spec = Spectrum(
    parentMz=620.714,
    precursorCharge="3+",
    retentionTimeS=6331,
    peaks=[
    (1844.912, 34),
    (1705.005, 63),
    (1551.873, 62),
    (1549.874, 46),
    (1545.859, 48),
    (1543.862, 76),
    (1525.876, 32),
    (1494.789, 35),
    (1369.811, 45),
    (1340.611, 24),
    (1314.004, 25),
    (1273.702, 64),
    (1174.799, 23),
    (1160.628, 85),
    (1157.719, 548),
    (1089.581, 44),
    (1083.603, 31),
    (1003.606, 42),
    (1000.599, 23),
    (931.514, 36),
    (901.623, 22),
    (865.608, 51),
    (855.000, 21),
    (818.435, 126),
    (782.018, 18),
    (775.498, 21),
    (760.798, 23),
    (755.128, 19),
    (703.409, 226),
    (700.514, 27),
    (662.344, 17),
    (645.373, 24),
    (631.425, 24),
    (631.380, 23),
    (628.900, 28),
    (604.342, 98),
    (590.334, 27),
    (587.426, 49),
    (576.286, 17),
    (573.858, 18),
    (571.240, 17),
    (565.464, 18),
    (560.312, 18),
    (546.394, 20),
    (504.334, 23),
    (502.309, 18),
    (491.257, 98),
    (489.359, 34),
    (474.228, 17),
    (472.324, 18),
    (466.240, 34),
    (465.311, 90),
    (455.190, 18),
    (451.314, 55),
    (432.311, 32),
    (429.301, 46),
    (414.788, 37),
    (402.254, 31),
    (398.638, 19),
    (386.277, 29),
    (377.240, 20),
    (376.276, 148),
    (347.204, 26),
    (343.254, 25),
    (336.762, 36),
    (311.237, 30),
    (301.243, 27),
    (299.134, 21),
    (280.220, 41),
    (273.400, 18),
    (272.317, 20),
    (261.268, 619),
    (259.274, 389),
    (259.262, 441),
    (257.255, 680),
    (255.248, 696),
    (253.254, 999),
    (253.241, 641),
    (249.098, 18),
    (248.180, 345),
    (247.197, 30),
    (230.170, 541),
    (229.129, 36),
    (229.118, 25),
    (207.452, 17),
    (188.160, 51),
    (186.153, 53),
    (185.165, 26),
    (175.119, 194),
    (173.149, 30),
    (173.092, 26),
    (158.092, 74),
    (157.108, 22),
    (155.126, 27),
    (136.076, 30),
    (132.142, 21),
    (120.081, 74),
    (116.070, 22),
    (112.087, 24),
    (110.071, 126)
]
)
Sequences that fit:
  [+229.1629]-K[+229.1629]IAGTIDVIGSTAR (prob. 0.99)
Calculated monoisotopic mass: 1859.1246 Da | Protein: Pre-mRNA 3'-end-processing factor FIP1 (MGAL_10B076535, A0A8B6BW02) | Residues: 235-248 | Taxon: Mytilus galloprovincialis | Order taken from the database: G10-S11, T12-A13
Fragment annotation: b(7) at 1157.719; tag ion at 230.170; y(7) at 703.409; y(1) at 175.119; y(8) at 818.435; y(5) at 491.257; y(6) at 604.342; b(5)^2 at 465.311; y(12) at 1160.628; y(1)-17 at 158.092; y(13) at 1273.702; b(1) at 587.426; y(11) at 1089.581; b(4)^2 at 414.788; y(9) at 931.514; y(2)-17 at 229.129; b(3)^2 at 386.277; b(8)^2 at 628.900; b(2) at 700.514; y(3) at 347.204; imm R-17 at 112.087; y(1)-18 at 157.108; y(5)-17 at 474.228

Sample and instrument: The sample was obtained from Mytilus galloprovincialis. Experimental condition: material: oocytes; multiplexed conditions: seawater control, DMSO 1.5 M, ethylene glycol 1.5 M, each cryoprotectant with flash freezing or monitored slow freezing; fraction: 7. Digestion: trypsin. Mass spectrometer: LTQ Orbitrap Elite.